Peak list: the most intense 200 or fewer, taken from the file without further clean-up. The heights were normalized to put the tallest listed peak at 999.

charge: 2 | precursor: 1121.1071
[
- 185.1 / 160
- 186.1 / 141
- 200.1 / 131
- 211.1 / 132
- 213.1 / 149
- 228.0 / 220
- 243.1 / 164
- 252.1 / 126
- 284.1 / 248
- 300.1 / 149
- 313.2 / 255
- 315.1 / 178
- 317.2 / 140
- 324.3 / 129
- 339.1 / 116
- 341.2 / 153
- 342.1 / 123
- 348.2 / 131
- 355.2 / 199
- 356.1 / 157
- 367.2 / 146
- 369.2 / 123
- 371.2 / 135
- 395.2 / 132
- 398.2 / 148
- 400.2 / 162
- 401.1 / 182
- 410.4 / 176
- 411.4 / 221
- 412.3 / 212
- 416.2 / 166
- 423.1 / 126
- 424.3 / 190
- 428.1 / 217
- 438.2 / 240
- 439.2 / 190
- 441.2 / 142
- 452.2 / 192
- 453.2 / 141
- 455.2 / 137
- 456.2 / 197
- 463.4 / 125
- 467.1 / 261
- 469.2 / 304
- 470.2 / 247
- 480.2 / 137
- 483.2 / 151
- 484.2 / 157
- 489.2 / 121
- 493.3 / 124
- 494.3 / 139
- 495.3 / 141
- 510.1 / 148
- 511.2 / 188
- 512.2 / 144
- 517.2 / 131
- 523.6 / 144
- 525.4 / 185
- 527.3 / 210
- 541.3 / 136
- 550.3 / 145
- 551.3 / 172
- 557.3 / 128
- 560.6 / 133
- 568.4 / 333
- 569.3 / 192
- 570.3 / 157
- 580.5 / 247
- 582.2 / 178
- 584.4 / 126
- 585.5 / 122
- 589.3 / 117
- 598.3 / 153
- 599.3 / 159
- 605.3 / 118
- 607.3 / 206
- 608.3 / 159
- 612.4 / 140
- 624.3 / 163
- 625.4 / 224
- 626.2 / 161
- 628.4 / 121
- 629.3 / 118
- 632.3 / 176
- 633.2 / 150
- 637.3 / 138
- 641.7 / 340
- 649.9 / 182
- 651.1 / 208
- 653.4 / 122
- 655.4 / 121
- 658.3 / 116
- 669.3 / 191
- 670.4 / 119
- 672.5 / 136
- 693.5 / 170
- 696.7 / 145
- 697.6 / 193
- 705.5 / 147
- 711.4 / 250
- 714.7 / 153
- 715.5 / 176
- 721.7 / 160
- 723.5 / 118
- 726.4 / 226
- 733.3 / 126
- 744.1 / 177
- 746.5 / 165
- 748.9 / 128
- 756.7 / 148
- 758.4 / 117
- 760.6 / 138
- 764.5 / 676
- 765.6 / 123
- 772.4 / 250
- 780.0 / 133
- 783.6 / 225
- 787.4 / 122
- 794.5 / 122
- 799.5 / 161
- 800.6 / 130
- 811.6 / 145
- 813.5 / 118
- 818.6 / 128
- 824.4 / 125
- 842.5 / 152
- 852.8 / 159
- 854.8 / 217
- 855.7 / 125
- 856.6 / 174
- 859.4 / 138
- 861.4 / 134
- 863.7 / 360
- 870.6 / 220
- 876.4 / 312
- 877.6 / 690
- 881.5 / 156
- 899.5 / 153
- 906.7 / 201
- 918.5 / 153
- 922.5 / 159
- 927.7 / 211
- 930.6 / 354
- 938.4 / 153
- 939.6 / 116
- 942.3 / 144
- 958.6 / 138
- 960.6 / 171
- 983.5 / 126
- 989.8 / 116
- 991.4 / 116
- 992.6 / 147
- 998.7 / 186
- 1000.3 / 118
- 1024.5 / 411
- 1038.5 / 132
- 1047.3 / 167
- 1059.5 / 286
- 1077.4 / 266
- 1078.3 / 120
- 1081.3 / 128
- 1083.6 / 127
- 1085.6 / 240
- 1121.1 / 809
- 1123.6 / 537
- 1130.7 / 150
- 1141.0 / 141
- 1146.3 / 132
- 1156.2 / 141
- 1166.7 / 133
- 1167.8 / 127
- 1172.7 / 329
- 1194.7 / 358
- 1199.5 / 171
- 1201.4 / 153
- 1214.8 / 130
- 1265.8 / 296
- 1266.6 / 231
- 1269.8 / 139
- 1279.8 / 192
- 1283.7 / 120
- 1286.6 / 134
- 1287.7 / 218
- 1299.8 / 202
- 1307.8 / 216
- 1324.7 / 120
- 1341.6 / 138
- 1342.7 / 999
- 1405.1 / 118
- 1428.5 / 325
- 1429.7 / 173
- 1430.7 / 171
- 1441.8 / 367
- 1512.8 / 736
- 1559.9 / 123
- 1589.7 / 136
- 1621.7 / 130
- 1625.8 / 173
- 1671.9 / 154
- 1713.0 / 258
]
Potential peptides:
#1 STGVALSIAVGLLEGTFPNTGAR[Label:13C(6)15N(4)] (very high, 99%)
Elemental formula: C92[13C]6H163N23[15N]4O32; Matched intensity: 15%; Bonds covered: 11 of 22; Organism: Homo sapiens; Neutral mass: 2240.200 Da; Order not shown by the fragments: S1-A5, L6-S7, G11-L12, G15-T16, F17-T20, G21-A22
Peak annotations: 1342.7 y(13)+ | 1512.8 y(15)+ | 1441.8 y(14)+ | 930.6 y(9)+ | 1172.7 y(11)+ | 1059.5 y(10)+ | 313.2 y(3)+ | 711.4 b(8)-H2O+ | 772.4 y(7)+ | 228.0 b(3)-H2O+ | 607.3 y(6)-H2O+ | 511.2 b(6)-H2O+ or y(5)-NH3+ | 1625.8 y(16)+ | 416.2 b(5)+ | 185.1 y(1)+ | 881.5 b(10)-H2O+ | 598.3 b(7)-H2O+ | 899.5 b(10)+ | 398.2 b(5)-H2O+ | 317.2 a(4)+

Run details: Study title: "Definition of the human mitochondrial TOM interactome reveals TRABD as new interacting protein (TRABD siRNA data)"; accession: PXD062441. The material is from Homo sapiens. The study maps the human mitochondrial TOM complex interactome and identifies TRABD as a new interactor. In this dataset, HEK293 cells were treated with TRABD siRNA or non-targeting siRNA, SILAC labelled, and lysates were mixed to measure the effect of TRABD knockdown on the cellular proteome, in four biological replicates with a label switch. Sample details: strain: HEK293 Flp-In T-REx; material: whole cell lysate; medium: SILAC DMEM high glucose with 10% dialyzed FBS; time: 72 h after siRNA transfection; silac mix: TRABD siRNA versus non-targeting siRNA. Enzyme: trypsin. Fragmentation: HCD; instrument: Orbitrap Ascend. Low-resolution MS/MS; allow 0.5 m/z on fragment masses.